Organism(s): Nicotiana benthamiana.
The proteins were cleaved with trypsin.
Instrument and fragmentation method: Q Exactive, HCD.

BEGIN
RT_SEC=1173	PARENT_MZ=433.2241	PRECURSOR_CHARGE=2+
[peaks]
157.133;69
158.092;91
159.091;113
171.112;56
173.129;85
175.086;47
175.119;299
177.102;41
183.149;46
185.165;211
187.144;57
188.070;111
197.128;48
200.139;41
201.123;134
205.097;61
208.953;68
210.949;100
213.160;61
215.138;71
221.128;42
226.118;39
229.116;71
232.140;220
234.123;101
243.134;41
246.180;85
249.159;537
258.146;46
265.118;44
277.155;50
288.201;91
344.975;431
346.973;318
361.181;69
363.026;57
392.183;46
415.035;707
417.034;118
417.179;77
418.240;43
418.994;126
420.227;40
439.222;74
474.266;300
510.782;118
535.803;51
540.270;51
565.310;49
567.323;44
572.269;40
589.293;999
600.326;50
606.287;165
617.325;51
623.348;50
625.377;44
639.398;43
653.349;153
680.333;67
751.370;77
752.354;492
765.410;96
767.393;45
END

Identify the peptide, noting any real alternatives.
LYDLEGR
Reliability: 99%
Close rivals: -

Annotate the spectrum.
y1-NH3 = 158.092, y1 = 175.119, y2 = 232.140, a2 = 249.159, b2 = 277.155, y3 = 361.181, b3 = 392.183, y4 = 474.266, y5-NH3 = 572.269, y5 = 589.293, y6 = 752.354

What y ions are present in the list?
y1, y2, y3, y4, y5 and y6.

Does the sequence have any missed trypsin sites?
No site was missed.